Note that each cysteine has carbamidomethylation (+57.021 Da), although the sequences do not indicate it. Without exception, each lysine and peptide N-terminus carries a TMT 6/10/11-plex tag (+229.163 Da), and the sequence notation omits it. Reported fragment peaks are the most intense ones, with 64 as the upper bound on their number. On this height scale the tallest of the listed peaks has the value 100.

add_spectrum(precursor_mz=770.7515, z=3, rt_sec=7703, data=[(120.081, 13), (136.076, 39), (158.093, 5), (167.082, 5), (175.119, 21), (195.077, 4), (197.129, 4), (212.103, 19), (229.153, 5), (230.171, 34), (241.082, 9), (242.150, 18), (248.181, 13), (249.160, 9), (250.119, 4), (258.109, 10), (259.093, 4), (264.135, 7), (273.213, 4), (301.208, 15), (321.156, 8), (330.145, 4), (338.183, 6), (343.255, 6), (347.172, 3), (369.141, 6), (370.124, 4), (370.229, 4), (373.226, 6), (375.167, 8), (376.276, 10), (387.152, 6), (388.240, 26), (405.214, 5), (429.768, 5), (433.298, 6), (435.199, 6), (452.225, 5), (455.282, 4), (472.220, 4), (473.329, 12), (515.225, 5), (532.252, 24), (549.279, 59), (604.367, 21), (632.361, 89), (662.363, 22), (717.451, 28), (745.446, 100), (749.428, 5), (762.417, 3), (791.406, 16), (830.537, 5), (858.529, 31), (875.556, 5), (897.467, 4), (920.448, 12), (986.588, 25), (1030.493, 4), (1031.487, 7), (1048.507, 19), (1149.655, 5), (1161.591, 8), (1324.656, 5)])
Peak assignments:
y1	175.12
y2	338.18
y3	452.23
y4	549.28
y5	662.36
y6	791.41
y7	920.45
y8	1048.51
y9	1161.59
y10	1324.66
b1	301.21
b2	388.24
b4	632.36
b5	745.45
b6	858.53
b7	986.59
b8	1149.66
y1-NH3	158.09
y2-NH3	321.16
y3-NH3	435.20
y4-NH3	532.25
y8-H2O	1030.49
y8-NH3	1031.49
b2-H2O	370.23
a1	273.21
a4	604.37
a5	717.45
a6	830.54
internal-PN	212.10
internal-EE-H2O	241.08
internal-LQ	242.15
internal-QE	258.11
internal-EE	259.09
internal-QEE-H2O	369.14
internal-PNY	375.17
internal-QEE	387.15
internal-LQY	405.21
internal-PFLLQY	762.42
immonium F	120.08
immonium Y	136.08
cleaved tag	230.17
Suggested sequence: ASPFLLQYIQEEIPNYR
Chance of being right: 99%
PTMs: only the fixed ones
Elemental formula: C105[13C]4H165N24[15N]O30
Calculated monoisotopic mass: 2309.2259 Da
Intensity explained: 85%
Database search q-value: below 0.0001
Taxon: Mus musculus

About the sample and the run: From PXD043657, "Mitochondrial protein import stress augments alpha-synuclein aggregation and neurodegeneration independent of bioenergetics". The sample was taken from Mus musculus. Sample details: material: spinal cord, Triton X-100 insoluble fraction; extract: 0.5% Triton X-100 insoluble fraction. Peptides were produced with trypsin as the protease. Instrument = Orbitrap Fusion Lumos.